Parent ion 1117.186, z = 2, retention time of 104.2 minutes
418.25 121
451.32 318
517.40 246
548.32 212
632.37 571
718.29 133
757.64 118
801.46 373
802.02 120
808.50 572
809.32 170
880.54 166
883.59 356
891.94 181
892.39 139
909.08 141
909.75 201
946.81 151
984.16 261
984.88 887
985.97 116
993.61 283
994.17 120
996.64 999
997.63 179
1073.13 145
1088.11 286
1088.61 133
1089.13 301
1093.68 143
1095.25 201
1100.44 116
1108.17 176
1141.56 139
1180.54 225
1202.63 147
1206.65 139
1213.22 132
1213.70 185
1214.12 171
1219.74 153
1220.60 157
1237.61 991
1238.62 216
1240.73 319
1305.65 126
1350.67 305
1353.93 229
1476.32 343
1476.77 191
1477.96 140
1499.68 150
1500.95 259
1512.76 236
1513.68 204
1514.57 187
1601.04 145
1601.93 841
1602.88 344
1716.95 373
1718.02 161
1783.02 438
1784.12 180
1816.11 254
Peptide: (tmtpro)-LVDTFLEDIK(tmtpro)K(tmtpro)
Estimated confidence: secure, 99%
Molecular formula: C85[13C]21H176N16[15N]6O28
Calculated mass: 2232.3551 Da
Matched intensity: 53%
Backbone bonds with an ion: 9 of 10
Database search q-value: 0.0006
From protein: Alpha-1-antitrypsin (LOC701220, A0A5F8ANV5)
Protein positions: 151-161
Organism: Macaca mulatta
Order not shown by the fragments: E7-D8
Peak assignments: 996.64 -> y3, 1237.61 -> b8, 1601.93 -> y8, 632.37 -> b3, 1783.02 -> b10, 801.46 -> y8^2, 1716.95 -> y9, 883.59 -> y2, 1602.88 -> y8 isotope, 1240.73 -> y5, 451.32 -> y1, 1350.67 -> b9, 993.61 -> b6, 1500.95 -> y7, 1816.11 -> y10, 517.40 -> b2, 1353.93 -> y6, 1238.62 -> b8 isotope, 1784.12 -> b10 isotope, 997.63 -> y3 isotope, 1108.17 -> precursor-H2O^2, 880.54 -> b5, 1718.02 -> y9 isotope, 1093.68 -> y4-H2O, 418.25 -> b1

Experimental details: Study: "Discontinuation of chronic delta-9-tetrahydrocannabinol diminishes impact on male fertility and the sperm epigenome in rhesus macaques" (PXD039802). Organism of origin: Macaca mulatta. Adult male rhesus macaques consumed daily THC edibles with stepwise dose increases, then stopped THC; each animal served as its own control. Seminal fluid was sampled before THC, at moderate and heavy THC doses, and after discontinuation, and compared by TMT quantitative proteomics. Sample conditions: run type: fraction series; material: seminal fluid; mixed conditions: pre-THC, moderate THC, heavy THC and post-discontinuation samples plus pooled reference. The digesting enzyme was trypsin. For these measurements the instrument was Orbitrap Fusion. Low-resolution MS/MS; allow 0.5 m/z on fragment masses.